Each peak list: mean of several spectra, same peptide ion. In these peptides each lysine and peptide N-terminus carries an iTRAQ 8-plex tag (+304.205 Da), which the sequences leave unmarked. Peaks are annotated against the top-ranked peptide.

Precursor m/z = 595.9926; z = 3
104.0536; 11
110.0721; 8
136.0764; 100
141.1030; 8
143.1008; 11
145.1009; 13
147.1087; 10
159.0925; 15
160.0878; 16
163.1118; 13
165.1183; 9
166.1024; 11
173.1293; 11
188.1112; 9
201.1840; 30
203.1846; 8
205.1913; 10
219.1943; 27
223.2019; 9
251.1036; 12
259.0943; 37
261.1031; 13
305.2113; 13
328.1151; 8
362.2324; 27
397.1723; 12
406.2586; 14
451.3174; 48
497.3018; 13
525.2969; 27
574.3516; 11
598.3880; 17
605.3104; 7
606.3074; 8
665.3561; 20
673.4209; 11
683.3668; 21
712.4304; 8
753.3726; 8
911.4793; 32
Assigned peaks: immonium Y 136.0764; y1 451.3174; b6 911.4793; b2 525.2969; b1 362.2324; b4 683.3668; b4-H2O 665.3561; y2 598.3880; a2 497.3018; whole tag 305.2113; y3 712.4304
Interpretation: GYASLDYNFK - 99%
Modified residues: only the fixed ones | Elemental formula: C69[13C]14H124N18[15N]2O23 | Matched intensity: 47% | Protein match: Elongation factor 4 (lepA, P60785) | Location: 464-473 | Organism: Escherichia coli | Order taken from the database: A3-S4, L5-D6

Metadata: Source organism: Escherichia coli. Method used for fragmentation: HCD.